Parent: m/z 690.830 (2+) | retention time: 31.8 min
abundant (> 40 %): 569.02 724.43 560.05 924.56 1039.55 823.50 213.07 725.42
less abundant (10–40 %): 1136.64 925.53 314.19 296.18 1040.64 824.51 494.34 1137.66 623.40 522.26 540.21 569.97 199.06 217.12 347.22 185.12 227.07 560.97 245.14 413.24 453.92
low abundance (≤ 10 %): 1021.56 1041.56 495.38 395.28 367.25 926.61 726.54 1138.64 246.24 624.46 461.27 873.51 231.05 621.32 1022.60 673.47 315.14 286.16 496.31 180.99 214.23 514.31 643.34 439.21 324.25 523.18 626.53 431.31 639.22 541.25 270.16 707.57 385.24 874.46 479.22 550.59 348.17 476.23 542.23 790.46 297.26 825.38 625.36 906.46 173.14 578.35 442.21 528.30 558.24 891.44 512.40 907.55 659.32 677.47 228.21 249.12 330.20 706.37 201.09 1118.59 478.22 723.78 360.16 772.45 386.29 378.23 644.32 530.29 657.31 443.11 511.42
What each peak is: 246.24 [y2 +VK] | 347.22 [y3 +T] | 494.34 [y4 +F] | 623.40 [y5 +E] | 724.43 [y6 +T] | 823.50 [y7 +V] | 924.56 [y8 +T] | 1039.55 [y9 +D] | 1136.64 [y10 +P] | 569.02 [y10(2+)] | 245.14 [b2 +ED] | 558.24 [b5 +PDT] | 657.31 [b6 +V] | 330.20 [y3-17] | 706.37 [y6-18] | 906.46 [y8-18] | 453.92 [y8-18(2+)] | 1021.56 [y9-18] | 1118.59 [y10-18] | 560.05 [y10-18(2+)] | 227.07 [b2-18] | 324.25 [b3-18] | 439.21 [b4-18] | 540.21 [b5-18] | 639.22 [b6-18] | 217.12 [a2] | 314.19 [a3] | 530.29 [a5] | 495.38 [y4 isotope] | 624.46 [y5 isotope] | 725.42 [y6 isotope] | 824.51 [y7 isotope] | 925.53 [y8 isotope] | 1040.64 [y9 isotope] | 1137.66 [y10 isotope]
Peptide: EDPDTVTEFTVK [0.99]
Modified residues: none | Bond coverage: 9 of 11 | Residues whose order the peaks leave open: E1-D2, V11-K12

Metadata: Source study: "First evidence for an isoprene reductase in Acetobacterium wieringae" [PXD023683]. Enzyme: trypsin. Precursors were fragmented using HCD; instrument: Orbitrap Fusion Lumos. Fragment masses are of low resolution, good to about 0.5 m/z.